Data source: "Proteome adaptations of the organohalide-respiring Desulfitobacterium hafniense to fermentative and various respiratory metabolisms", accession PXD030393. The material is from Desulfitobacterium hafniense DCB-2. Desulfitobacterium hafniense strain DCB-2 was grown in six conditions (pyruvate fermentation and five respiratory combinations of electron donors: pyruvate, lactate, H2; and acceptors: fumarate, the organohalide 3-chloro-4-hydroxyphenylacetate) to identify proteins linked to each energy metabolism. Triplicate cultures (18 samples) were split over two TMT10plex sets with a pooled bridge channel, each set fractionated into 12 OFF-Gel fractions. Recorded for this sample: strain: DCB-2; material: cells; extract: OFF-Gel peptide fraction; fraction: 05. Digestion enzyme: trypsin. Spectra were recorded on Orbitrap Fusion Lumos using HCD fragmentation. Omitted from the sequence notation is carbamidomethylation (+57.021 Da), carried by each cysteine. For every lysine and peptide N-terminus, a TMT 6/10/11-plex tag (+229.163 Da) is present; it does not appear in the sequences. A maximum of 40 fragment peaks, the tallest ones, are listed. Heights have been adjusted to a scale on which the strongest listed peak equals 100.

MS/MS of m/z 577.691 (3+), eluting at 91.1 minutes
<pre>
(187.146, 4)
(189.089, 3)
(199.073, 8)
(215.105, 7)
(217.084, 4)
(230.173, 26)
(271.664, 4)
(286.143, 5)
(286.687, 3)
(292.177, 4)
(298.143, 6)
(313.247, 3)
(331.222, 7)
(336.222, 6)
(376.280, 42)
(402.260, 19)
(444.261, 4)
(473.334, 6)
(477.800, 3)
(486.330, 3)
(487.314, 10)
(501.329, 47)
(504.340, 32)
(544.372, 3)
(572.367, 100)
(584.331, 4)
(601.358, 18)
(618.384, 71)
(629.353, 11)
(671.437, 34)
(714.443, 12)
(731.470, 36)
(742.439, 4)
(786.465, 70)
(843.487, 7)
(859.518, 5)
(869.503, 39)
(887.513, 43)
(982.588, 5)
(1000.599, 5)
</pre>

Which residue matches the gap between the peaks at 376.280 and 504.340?
A residue mass of 128.059, that of glutamine (Q), matches the observed gap of 128.060.

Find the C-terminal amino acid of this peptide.
K, that is, lysine.

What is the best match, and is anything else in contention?
TAVAVDTIINQK
Confidence: 0.99

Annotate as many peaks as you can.
b4 572.367
y3 618.384
b6 786.465
b3 501.329
b7 887.513
y1 376.280
b7-H2O 869.503
y4 731.470
b5 671.437
y2 504.340
tag ion 230.173
b2 402.260
y3-NH3 601.358
y4-NH3 714.443
y2-NH3 487.314
int(DT-H2O) 199.073
int(VD) 215.105
b1 331.222
a3 473.334
b8 1000.599
int(AVD) 286.143
b8-H2O 982.588
a7 859.518
int(DT) 217.084
y2-H2O 486.330
a4 544.372
int(DT-CO) 189.089

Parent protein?
ATP synthase subunit alpha (atpA, B8FZ36), residues 176 to 187.

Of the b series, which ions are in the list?
b1, b2, b3, b4, b5, b6, b7 and b8.

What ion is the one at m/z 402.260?
The peak at m/z 402.260 is the ion b2, which here means the first 2 residues (TA), charge 1+.

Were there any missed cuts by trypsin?
There are none.